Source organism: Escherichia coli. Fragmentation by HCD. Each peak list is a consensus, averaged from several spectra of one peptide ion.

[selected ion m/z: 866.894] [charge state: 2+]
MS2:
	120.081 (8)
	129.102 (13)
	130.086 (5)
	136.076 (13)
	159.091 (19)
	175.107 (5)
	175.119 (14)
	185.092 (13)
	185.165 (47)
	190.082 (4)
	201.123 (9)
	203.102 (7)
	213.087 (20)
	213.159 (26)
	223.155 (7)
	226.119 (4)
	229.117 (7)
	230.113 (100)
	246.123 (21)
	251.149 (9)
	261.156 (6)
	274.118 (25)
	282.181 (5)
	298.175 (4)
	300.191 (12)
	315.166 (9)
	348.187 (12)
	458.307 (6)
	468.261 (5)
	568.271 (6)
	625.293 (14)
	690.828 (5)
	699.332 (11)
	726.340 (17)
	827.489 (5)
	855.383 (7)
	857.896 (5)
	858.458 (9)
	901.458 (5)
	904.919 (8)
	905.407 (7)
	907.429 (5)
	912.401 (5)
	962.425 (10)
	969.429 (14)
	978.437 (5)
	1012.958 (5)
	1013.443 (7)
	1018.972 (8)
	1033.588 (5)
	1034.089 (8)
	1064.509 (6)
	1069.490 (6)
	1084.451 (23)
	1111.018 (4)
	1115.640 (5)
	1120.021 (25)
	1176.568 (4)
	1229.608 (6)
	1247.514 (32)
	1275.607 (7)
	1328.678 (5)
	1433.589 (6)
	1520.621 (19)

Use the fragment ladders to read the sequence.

Charge 2+ and m/z 866.894 put the neutral mass of the precursor at 1731.773 Da.

y ladder from the C-terminus, baseline water + proton = 19.018:
y2 261.156: +242.138 = a gap that fits E + L/I, or K + N (order open)
y3 348.187: +87.031 = S
y(n) 568.271: +220.084 = a gap that fits G + Y (order open)
y(n) 625.293: +57.022 = G
y(n) 726.340: +101.047 = T
y(n) 855.383: +129.043 = E
y(n) 969.429: +114.046 = N
y(n) 1084.451: +115.022 = D
y(n) 1247.514: +163.063 = Y
y(n) 1433.589: +186.075 = W
y(n) 1520.621: +87.032 = S
Beyond the last y ion, up to the whole peptide (MH+): 212.16 = a gap that fits L/I + V (order open)

The b-ion series, read from the N-terminus, with a start of 1.007 (one proton):
b2 213.159: +212.152 = a gap that fits L/I + V (order open)
b3 300.191: +87.032 = S

From these steps alone: [gap 212.152]SWYDNETG[gap 220.084]S[gap 242.138].

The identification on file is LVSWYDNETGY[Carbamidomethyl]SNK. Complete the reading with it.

LV accounts for the 212.152 gap (calc. 212.152).
Y[Carbamidomethyl] accounts for the 220.084 gap (calc. 220.085).
NK accounts for the 242.138 gap (calc. 242.138).
Its calculated mass is 1731.774 Da, and the precursor gives 1731.773.

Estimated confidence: very high
Fragment annotation: 261.156 is y2; 348.187 is y3; 568.271 is y4; 625.293 is y5; 726.340 is y6; 855.383 is y7; 969.429 is y8; 1084.451 is y9; 1247.514 is y10; 1433.589 is y11; 1520.621 is y12; 213.159 is b2; 300.191 is b3; 129.102 is y1-H2O; 130.086 is y1-NH3; 282.181 is b3-H2O; 468.261 is b4-H2O; 185.165 is a2; 136.076 is Y immonium; 159.091 is W immonium